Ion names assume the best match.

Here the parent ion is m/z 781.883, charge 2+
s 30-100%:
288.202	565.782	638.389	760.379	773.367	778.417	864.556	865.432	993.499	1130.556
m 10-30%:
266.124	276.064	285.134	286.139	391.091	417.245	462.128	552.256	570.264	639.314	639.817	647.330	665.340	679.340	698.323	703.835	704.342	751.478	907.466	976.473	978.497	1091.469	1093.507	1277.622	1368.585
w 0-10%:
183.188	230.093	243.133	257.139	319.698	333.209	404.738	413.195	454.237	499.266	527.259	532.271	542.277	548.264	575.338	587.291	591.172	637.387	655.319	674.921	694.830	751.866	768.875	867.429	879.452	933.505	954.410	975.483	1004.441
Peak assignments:
288.20,y2
417.25,y3
532.27,y4
679.34,y5
865.43,y7
993.50,y8
1130.56,y9
565.78,y9++
1277.62,y10
639.31,y10++
703.84,y11++
286.14,b2
570.26,b4
698.32,b5
694.83,b11++
975.48,y8-H2O
976.47,y8-NH3
552.26,b4-H2O
773.37,p-NH3++
243.13,int. EL
257.14,int. FH-CO
266.12,int. HQ
285.13,int. FH
413.20,int. FHQ
639.82,y10++ isotope
704.34,y11++ isotope
Proposed sequence: (carb)-LEFHQSVFDELR
Match confidence: firm
Monoisotopic mass: 1561.7525 Da
Intensity explained: 50%
From protein: Negative elongation factor B (NELFB, Q8WX92)
Location: 59-70
Neutral mass: 1561.751 Da
Order not shown by the fragments: S6-V7

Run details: Organism(s): Homo sapiens. Recorded for this sample: strain: BT-474; material: cultured breast cancer cells; extract: full proteome, hydrophilic strong anion exchange fractionation; fraction: 22. Protein digestion was performed with trypsin. Fragmentation method: HCD.